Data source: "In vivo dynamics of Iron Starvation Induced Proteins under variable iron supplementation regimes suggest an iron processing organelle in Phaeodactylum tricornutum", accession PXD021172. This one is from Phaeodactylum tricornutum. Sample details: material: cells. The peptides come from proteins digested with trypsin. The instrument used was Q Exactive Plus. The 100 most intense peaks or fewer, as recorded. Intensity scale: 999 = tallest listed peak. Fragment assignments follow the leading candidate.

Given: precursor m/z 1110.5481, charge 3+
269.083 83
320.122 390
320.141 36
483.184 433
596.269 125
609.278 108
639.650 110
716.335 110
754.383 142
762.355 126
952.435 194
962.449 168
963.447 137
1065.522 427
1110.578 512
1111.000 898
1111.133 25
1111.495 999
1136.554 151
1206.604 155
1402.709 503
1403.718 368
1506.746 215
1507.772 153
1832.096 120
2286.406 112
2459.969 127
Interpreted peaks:
320.12	b2
483.18	b3
596.27	b4
609.28	y5
952.44	b7
1065.52	b8
1136.55	b9
1206.60	y10
1402.71	y12
1403.72	y12 iso1
Likeliest peptide: (cam)-FDYILDQLAYTAVDNGAPVNEQLIADFEK
Confidence: 0.40
Also possible: none
Neutral mass: 3328.622 Da